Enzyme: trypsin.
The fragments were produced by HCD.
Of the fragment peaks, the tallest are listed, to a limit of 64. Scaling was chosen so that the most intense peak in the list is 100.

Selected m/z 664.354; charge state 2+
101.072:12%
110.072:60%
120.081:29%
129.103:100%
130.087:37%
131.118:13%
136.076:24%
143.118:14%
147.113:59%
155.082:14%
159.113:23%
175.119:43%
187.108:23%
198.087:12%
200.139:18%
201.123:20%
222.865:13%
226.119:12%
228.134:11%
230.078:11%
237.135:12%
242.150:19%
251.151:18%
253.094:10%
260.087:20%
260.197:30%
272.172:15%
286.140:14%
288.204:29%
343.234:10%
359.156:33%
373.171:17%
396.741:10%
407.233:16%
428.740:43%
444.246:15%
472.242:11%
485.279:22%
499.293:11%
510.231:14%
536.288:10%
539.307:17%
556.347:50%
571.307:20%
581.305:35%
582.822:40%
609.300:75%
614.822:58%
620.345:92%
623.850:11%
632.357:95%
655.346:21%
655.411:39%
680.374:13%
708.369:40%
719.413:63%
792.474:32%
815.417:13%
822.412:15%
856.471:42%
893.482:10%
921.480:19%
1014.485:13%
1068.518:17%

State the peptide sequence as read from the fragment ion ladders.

Precursor (2+) at m/z 664.354: neutral mass 1326.693 Da.

y series, C-terminal end first, starting from the mass of water plus a proton (19.018):
y1 147.113: +128.095 = K
y2 260.197: +113.084 = L/I
y3 407.233: +147.036 = M(+15.99)
y? 620.345: +213.112 = a gap that may be G + R, or N + V (this step gives no order)
y? 719.413: +99.068 = V
y? 856.471: +137.058 = H
Whole peptide (MH+) minus the last y ion: 471.23 = an open gap

b series, read from the N-terminus, beginning at a proton (1.007):
b2 187.108: +186.101 = a gap that may be S + V (this step gives no order)
b4 359.156: +172.048 = a gap that may be D + G (this step gives no order)
b5 472.242: +113.086 = L/I
b6 609.300: +137.058 = H
b7 708.369: +99.069 = V
b? 822.412: +114.043 = perhaps N, or G + G
b? 921.480: +99.068 = V
b? 1068.518: +147.038 = M(+15.99)
From the final b ion to the full peptide (MH+, water subtracted): 241.17 = a gap that may be K + L/I (this step gives no order)

Combined: <gap 186.101><gap 172.048>LHV<gap 114.043>VM(ox)LK. These steps give only the mass of each gap. Leu and Ile weigh the same, so both are written L.

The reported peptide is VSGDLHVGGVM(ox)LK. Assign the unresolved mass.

186.101 Da is VS, whose residues add up to 186.100.
172.048 Da is GD, whose residues add up to 172.048.
114.043 Da is GG, whose residues add up to 114.043.
Peptide mass: 1326.697 Da (calculated).

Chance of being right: 99%
Peak assignments:
- imm(H), 110.072
- y1-H2O+, 129.103
- y1-NH3+, 130.087
- y1+, 147.113
- a2+, 159.113
- b2+, 187.108
- b3-H2O+, 226.119
- int HV, 237.135
- int LH, 251.151
- int SGD, 260.087
- y2+, 260.197
- int GDL, 286.140
- y3-CH4SO+, 343.234
- b4+, 359.156
- int SGDL, 373.171
- y8-CH4SO++, 396.741
- y3+, 407.233
- y8++, 428.740
- a5+, 444.246
- b5+, 472.242
- y9++, 485.279
- y11-CH4SO++, 539.307
- y6-CH4SO+, 556.347
- y11++, 571.307
- a6+, 581.305
- y12-CH4SO++, 582.822
- b6+, 609.300
- y12++, 614.822
- y6+, 620.345
- precursor-CH4SO++, 632.357
- precursor-H2O++, 655.346
- y7-CH4SO+, 655.411
- a7+, 680.374
- b7+, 708.369
- y7+, 719.413
- y8-CH4SO+, 792.474
- b9+, 822.412
- y8+, 856.471
- a10+, 893.482
- b10+, 921.480
- b11+, 1068.518